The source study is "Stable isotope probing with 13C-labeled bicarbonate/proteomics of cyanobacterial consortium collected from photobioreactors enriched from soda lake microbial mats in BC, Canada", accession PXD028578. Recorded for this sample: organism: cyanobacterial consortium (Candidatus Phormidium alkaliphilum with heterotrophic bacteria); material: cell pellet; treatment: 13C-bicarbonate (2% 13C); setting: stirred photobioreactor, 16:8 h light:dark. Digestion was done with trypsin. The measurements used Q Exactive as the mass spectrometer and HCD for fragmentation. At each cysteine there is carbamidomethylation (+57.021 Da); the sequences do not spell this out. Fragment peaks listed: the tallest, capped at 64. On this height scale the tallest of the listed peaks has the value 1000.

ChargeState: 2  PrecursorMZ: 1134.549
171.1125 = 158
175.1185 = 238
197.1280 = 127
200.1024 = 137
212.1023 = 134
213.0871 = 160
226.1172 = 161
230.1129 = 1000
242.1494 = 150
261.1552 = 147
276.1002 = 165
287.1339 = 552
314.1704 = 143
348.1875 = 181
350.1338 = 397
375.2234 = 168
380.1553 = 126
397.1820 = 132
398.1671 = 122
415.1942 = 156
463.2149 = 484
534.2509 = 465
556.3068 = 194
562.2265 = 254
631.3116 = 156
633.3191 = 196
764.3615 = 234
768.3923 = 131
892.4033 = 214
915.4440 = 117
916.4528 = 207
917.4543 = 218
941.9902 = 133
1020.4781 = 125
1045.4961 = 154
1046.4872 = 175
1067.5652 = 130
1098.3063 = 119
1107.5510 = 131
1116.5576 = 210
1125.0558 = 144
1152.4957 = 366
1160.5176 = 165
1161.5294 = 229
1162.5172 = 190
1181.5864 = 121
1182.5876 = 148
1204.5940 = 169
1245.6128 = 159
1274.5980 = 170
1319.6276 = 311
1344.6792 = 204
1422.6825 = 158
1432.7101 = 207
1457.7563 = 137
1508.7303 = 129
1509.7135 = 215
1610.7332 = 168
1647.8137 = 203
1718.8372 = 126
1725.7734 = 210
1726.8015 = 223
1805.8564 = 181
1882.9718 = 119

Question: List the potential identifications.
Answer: GEYLSASQLDALQQMVADSNK (confidence 99%)

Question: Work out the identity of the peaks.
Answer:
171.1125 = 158 unknown
175.1185 = 238 unknown
197.1280 = 127 unknown
200.1024 = 137 unknown
212.1023 = 134 unknown
213.0871 = 160 unknown
226.1172 = 161 unknown
230.1129 = 1000 unknown
242.1494 = 150 unknown
261.1552 = 147 y2
276.1002 = 165 unknown
287.1339 = 552 int. ASQ
314.1704 = 143 unknown
348.1875 = 181 y3
350.1338 = 397 b3
375.2234 = 168 unknown
380.1553 = 126 unknown
397.1820 = 132 unknown
398.1671 = 122 unknown
415.1942 = 156 unknown
463.2149 = 484 b4
534.2509 = 465 y5
556.3068 = 194 unknown
562.2265 = 254 unknown
631.3116 = 156 unknown
633.3191 = 196 y6
764.3615 = 234 y7
768.3923 = 131 unknown
892.4033 = 214 unknown
915.4440 = 117 unknown
916.4528 = 207 unknown
917.4543 = 218 unknown
941.9902 = 133 unknown
1020.4781 = 125 y9
1045.4961 = 154 unknown
1046.4872 = 175 b10-H2O
1067.5652 = 130 unknown
1098.3063 = 119 unknown
1107.5510 = 131 unknown
1116.5576 = 210 unknown
1125.0558 = 144 unknown
1152.4957 = 366 unknown
1160.5176 = 165 unknown
1161.5294 = 229 unknown
1162.5172 = 190 unknown
1181.5864 = 121 unknown
1182.5876 = 148 unknown
1204.5940 = 169 y11
1245.6128 = 159 unknown
1274.5980 = 170 unknown
1319.6276 = 311 y12
1344.6792 = 204 unknown
1422.6825 = 158 unknown
1432.7101 = 207 y13
1457.7563 = 137 unknown
1508.7303 = 129 unknown
1509.7135 = 215 unknown
1610.7332 = 168 unknown
1647.8137 = 203 y15
1718.8372 = 126 y16
1725.7734 = 210 unknown
1726.8015 = 223 unknown
1805.8564 = 181 b17
1882.9718 = 119 unknown

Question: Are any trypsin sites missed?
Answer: None.

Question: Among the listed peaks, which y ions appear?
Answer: y2, y3, y5, y6, y7, y9, y11, y12, y13, y15 and y16.